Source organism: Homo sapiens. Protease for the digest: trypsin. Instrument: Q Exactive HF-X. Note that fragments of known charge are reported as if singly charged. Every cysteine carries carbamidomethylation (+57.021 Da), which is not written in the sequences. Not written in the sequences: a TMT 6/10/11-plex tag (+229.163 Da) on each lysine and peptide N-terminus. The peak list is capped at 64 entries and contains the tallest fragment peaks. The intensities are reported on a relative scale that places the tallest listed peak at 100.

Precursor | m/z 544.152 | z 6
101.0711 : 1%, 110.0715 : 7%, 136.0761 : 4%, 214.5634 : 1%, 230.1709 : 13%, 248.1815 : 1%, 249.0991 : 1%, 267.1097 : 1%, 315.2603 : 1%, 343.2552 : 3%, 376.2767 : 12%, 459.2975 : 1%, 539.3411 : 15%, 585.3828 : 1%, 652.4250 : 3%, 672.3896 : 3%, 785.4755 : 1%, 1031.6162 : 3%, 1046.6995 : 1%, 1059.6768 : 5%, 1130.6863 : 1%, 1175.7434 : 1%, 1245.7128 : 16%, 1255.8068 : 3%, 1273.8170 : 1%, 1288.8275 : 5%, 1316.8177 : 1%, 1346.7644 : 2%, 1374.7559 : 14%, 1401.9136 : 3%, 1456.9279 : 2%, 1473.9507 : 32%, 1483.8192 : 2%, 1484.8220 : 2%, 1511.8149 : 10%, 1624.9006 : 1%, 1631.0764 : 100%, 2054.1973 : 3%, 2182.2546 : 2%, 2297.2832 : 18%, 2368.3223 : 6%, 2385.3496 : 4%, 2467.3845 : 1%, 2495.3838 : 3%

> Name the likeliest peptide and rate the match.
DESLKVDEHLAKQDAQILYK
ID confidence: 99%

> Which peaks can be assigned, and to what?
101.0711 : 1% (imm. Q), 110.0715 : 7% (imm. H), 136.0761 : 4% (imm. Y), 214.5634 : 1% (unknown), 230.1709 : 13% (tag ion), 248.1815 : 1% (unknown), 249.0991 : 1% (unknown), 267.1097 : 1% (unknown), 315.2603 : 1% (unknown), 343.2552 : 3% (unknown), 376.2767 : 12% (y1), 459.2975 : 1% (unknown), 539.3411 : 15% (y2), 585.3828 : 1% (unknown), 652.4250 : 3% (y3), 672.3896 : 3% (y13+++), 785.4755 : 1% (unknown), 1031.6162 : 3% (b5), 1046.6995 : 1% (unknown), 1059.6768 : 5% (unknown), 1130.6863 : 1% (b6), 1175.7434 : 1% (unknown), 1245.7128 : 16% (b7), 1255.8068 : 3% (unknown), 1273.8170 : 1% (unknown), 1288.8275 : 5% (unknown), 1316.8177 : 1% (unknown), 1346.7644 : 2% (a8), 1374.7559 : 14% (b8), 1401.9136 : 3% (unknown), 1456.9279 : 2% (unknown), 1473.9507 : 32% (unknown), 1483.8192 : 2% (a9), 1484.8220 : 2% (a9 13C), 1511.8149 : 10% (b9), 1624.9006 : 1% (b10), 1631.0764 : 100% (unknown), 2054.1973 : 3% (unknown), 2182.2546 : 2% (unknown), 2297.2832 : 18% (unknown), 2368.3223 : 6% (unknown), 2385.3496 : 4% (unknown), 2467.3845 : 1% (a16), 2495.3838 : 3% (b16)

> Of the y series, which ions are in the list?
y1, y2, y3 and y13.

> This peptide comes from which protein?
Annexin A3 (ANXA3, P12429), residues 165 to 184.